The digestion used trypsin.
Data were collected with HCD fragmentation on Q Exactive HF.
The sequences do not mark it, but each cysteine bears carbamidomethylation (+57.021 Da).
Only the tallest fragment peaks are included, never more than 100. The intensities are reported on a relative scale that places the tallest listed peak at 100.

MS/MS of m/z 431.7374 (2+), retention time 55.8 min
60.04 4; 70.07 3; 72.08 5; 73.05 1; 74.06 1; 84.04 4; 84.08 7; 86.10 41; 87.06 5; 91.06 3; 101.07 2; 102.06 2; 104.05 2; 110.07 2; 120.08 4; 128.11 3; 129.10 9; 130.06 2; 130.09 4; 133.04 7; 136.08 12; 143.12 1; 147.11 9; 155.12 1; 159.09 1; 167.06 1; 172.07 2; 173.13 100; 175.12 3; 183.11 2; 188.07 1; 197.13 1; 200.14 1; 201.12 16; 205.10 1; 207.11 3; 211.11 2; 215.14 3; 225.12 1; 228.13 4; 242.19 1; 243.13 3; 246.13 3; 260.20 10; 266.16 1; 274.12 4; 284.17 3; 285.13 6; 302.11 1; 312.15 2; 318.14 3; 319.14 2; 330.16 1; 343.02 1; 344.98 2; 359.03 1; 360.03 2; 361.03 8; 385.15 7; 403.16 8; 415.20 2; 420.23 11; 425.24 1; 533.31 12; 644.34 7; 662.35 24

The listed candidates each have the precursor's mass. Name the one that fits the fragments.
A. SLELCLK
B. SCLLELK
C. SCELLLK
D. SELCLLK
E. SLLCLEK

SLELCLK, choice A.

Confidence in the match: firm, 99%
Peak identities: 173.13 is a2 | 86.10 is imm L/I | 662.35 is y5 | 201.12 is b2 | 533.31 is y4 | 420.23 is y3 | 260.20 is y2 | 129.10 is y1-H2O | 147.11 is y1 | 403.16 is int(ELC) | 385.15 is int(ELC-H2O) | 84.08 is imm K-NH3 | 133.04 is imm C(cam) | 644.34 is y5-H2O | 274.12 is int(LC) | 60.04 is a1 | 130.09 is y1-NH3 | 84.04 is imm E-H2O | 215.14 is int(LE-CO) | 243.13 is int(LE) | 246.13 is int(LC-CO) | 312.15 is b3-H2O | 102.06 is imm E | 183.11 is b2-H2O | 330.16 is b3 | 425.24 is b4-H2O | 242.19 is y2-H2O | 225.12 is int(LE-H2O)